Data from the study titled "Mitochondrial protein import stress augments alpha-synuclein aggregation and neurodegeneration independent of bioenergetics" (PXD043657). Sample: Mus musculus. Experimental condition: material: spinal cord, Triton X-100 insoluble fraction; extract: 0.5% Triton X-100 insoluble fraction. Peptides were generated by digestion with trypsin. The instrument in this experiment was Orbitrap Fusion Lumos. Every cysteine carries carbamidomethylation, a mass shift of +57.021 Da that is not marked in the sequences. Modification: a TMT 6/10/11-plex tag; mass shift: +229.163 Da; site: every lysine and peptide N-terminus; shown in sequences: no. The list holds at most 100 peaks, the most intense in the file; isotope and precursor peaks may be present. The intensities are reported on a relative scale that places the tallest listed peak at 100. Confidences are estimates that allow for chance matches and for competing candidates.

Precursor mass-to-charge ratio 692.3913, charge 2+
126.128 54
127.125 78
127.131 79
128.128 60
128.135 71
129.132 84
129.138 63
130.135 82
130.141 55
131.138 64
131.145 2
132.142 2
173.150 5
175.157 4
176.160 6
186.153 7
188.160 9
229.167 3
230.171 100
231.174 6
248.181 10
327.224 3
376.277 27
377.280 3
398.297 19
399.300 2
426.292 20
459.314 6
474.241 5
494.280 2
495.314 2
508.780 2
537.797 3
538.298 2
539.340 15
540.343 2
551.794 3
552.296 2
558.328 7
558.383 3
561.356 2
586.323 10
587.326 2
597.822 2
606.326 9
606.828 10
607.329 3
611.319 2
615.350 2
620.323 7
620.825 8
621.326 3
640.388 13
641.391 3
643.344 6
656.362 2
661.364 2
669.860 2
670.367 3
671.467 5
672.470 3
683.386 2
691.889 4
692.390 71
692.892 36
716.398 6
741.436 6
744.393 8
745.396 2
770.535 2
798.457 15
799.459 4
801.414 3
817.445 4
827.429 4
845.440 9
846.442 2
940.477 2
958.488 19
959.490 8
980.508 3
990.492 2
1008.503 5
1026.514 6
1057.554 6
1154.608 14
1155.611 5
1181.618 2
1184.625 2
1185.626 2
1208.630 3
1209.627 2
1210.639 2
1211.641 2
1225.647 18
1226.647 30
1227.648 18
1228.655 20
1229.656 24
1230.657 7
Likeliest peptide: PVCGTTYK
Est. probability: 99%
PTMs: only the fixed ones; Precursor error: +3.4 ppm; Bonds covered: 7 of 7; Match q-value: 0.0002; Protein: Caprin-1 (Caprin1, Q60865); Measured neutral mass: 1382.768 Da; Residues whose order the peaks leave open: none
Identified fragments:
ion	m/z
y1	376.277
y2	539.340
y3	640.388
y4	741.436
y5	798.457
y6	958.488
y7	1057.554
b1	327.224
b2	426.292
b3	586.323
b4	643.344
b5	744.393
b6	845.440
b7	1008.503
y6-H2O	940.477
b6-H2O	827.429
b7-H2O	990.492
a2	398.297
a3	558.328
a4	615.350
a5	716.398
a6	817.445
a7	980.508
prec-H2O²⁺	683.386
prec²⁺	692.390
cleaved tag	230.171
reporter ion	126.128
reporter ion	127.125
reporter ion	127.131
reporter ion	128.128
reporter ion	128.135
reporter ion	129.132
reporter ion	129.138
reporter ion	130.135
reporter ion	130.141
reporter ion	131.138
reporter ion	131.145
reporter ion isotope	132.142
cleaved tag isotope	231.174
y1 isotope	377.280
a2 isotope	399.300
y2 isotope	540.343
b3 isotope	587.326
y3 isotope	641.391
prec²⁺ isotope	692.892
b5 isotope	745.396
y5 isotope	799.459
b6 isotope	846.442
y6 isotope	959.490